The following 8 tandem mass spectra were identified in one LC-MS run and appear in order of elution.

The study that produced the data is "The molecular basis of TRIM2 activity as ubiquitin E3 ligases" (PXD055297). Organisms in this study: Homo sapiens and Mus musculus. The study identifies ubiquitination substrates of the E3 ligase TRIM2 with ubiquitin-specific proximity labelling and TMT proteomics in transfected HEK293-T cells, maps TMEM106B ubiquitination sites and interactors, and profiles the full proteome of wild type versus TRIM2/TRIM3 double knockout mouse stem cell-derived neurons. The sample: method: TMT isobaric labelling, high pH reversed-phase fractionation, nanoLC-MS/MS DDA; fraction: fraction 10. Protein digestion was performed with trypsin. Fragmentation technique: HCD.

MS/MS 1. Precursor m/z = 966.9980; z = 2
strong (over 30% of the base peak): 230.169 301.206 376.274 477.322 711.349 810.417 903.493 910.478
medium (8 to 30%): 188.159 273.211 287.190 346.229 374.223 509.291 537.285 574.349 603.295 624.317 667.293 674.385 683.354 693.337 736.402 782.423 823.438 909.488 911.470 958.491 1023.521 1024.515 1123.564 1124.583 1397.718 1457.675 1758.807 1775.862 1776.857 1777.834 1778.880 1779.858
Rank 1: [TMT6plex]-GSYSSVVNSSGSDTK[TMT6plex] (prob. 99%)
Measured neutral mass: 1931.981 Da
Annotation: intact tag 230.169 | b1 287.190 | a2 346.229 | b2 374.223 | y1 376.274 | y2 477.322 | a3 509.291 | b3 537.285 | b4 624.317 | a5 683.354 | b5-18 693.337 | b5 711.349 | y5 736.402 | a6 782.423 | b6 810.417 | y6 823.438 | b7 909.488 | precursor-17^2 958.491 | b8 1023.521 | y8 1024.515

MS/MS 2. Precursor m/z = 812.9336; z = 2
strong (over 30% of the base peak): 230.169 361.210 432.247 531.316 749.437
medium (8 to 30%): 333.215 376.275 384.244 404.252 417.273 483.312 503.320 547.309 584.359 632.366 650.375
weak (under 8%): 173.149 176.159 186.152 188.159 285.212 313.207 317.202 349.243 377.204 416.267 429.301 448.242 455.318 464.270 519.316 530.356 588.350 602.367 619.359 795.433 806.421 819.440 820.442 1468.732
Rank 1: [TMT6plex]-FSVQDAENEK[TMT6plex] (prob. 90%)
Measured neutral mass: 1623.853 Da
Annotation: intact tag 230.169 | a1 349.243 | y1 376.275 | b2 464.270 | y3 619.359 | b5 806.421 | y5 819.440

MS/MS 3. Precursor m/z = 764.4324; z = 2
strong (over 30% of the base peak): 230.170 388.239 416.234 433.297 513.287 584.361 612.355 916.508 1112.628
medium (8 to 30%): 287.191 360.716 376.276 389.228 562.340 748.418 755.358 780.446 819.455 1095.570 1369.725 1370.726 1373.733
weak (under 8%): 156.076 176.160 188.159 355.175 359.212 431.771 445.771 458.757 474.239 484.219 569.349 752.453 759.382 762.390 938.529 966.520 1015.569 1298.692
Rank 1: [TMT6plex]-GEPVPAWEGK[TMT6plex] (prob. 99%)
Measured neutral mass: 1526.850 Da
Annotation: intact tag 230.170 | b1 287.191 | int PAW 355.175 | y1 376.276 | a2 388.239 | b2 416.234 | y2 433.297 | y6^2 458.757 | int PAWE 484.219 | b3 513.287 | y3 562.340 | a4 584.361 | b4 612.355 | y4 748.418 | a6 752.453 | b6 780.446 | y5 819.455 | y6 916.508 | a7 938.529 | b7 966.520 | y7 1015.569 | b8 1095.570 | y8 1112.628

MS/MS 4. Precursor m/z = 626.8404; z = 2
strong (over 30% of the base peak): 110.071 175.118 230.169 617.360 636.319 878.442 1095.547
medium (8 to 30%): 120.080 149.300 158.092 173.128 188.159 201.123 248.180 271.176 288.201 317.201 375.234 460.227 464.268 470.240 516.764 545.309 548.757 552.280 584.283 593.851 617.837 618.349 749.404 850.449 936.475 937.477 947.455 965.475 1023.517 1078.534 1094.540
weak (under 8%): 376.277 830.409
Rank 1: [TMT6plex]-SFGDLESLR (prob. 99%)
Measured neutral mass: 1251.666 Da
Annotation: imm(F) 120.080 | y1-17 158.092 | int SL-28 173.128 | y1 175.118 | int SL 201.123 | intact tag 230.169 | y2-17 271.176 | y2 288.201 | b1 317.201 | y3 375.234 | y8-17^2 460.227 | b2 464.268 | y5 617.360 | precursor-18^2 617.837 | b4 636.319 | b5 749.404 | a6 850.449 | b6 878.442 | y8 936.475 | a7 937.477 | b7-18 947.455 | b7 965.475

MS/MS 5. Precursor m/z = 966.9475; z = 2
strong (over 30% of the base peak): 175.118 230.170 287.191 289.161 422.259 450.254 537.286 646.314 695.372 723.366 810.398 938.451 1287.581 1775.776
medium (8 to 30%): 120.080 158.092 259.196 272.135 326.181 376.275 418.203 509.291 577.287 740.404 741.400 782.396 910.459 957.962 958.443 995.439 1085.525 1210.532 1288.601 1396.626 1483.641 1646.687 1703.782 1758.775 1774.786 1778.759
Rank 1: [TMT6plex]-GYSWSQFSDVEENR (prob. 99%)
Measured neutral mass: 1931.880 Da
Annotation: imm(F) 120.080 | y1-17 158.092 | y1 175.118 | intact tag 230.170 | a1 259.196 | y2-17 272.135 | b1 287.191 | y2 289.161 | y3 418.203 | a2 422.259 | b2 450.254 | a3 509.291 | b3 537.286 | y5 646.314 | a4 695.372 | b4 723.366 | a5 782.396 | b5 810.398 | a6 910.459 | b6 938.451 | precursor-17^2 958.443 | y8 995.439 | b7 1085.525 | y10 1210.532 | b9 1287.581 | y12 1483.641 | b13 1758.775

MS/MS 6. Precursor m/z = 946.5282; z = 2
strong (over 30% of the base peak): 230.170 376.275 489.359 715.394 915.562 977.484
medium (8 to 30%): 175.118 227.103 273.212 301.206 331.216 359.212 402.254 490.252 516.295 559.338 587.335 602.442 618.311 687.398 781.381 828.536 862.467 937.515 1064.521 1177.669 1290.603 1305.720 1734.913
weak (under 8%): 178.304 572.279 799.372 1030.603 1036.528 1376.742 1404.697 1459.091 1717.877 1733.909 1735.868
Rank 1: [TMT6plex]-ATNAQFDSPEILK[TMT6plex] (prob. 99%)
Measured neutral mass: 1891.042 Da
Annotation: int PE 227.103 | intact tag 230.170 | a1 273.212 | b1 301.206 | y1 376.275 | b2 402.254 | y2 489.359 | b3 516.295 | a4 559.338 | b4 587.335 | y3 602.442 | a5 687.398 | b5 715.394 | y5 828.536 | b6 862.467 | y6 915.562 | precursor-18^2 937.515 | b7 977.484 | y7 1030.603 | a8 1036.528 | b8 1064.521 | y8 1177.669 | b10 1290.603 | y9 1305.720 | y10 1376.742

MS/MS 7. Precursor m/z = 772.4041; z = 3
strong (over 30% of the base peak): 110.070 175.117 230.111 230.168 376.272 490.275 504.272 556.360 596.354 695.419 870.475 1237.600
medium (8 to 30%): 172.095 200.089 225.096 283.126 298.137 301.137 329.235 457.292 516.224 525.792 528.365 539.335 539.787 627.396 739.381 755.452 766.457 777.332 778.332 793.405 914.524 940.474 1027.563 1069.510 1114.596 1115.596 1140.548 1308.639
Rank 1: [TMT6plex]-VQVAQDHAPAEFYLQVDR (prob. 99%)
Measured neutral mass: 2314.190 Da
Annotation: imm(H) 110.070 | y1 175.117 | intact tag 230.168 | int PAE 298.137 | b1 329.235 | b2 457.292 | b7^2 504.272 | a3 528.365 | b3-17 539.335 | b8^2 539.787 | b3 556.360 | b4 627.396 | b5 755.452 | y6 793.405 | b6 870.475 | y7 940.474 | y8 1069.510 | y9 1140.548 | y10 1237.600 | y11 1308.639

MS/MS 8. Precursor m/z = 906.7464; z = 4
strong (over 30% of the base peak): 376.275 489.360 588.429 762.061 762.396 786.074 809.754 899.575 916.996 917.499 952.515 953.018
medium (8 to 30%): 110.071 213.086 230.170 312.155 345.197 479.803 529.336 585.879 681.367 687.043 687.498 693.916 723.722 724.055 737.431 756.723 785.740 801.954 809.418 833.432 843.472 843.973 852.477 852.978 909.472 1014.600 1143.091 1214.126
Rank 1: [TMT6plex]-IK[TMT6plex]EEVLSESETEAHQDAAALDPDVVIK[TMT6plex] (prob. 99%)
Measured neutral mass: 3622.956 Da
Annotation: imm(H) 110.071 | int DP 213.086 | intact tag 230.170 | int PDV 312.155 | y1 376.275 | b4^2 479.803 | y2 489.360 | b5^2 529.336 | b6^2 585.879 | y3 588.429 | y4 687.498 | b8^2 693.916 | b15^3 723.722 | b15^3 M+1 724.055 | b9^2 737.431 | b16^3 762.061 | b16^3 M+1 762.396 | b17^3 785.740 | b17^3 M+1 786.074 | b10^2 801.954 | b18^3 809.418 | b18^3 M+1 809.754 | b11-18^2 843.472 | b11-18^2 M+1 843.973 | b11^2 852.477 | b11^2 M+1 852.978 | y6 899.575 | b12^2 916.996 | b12^2 M+1 917.499 | b13^2 952.515 | b13^2 M+1 953.018 | y7 1014.600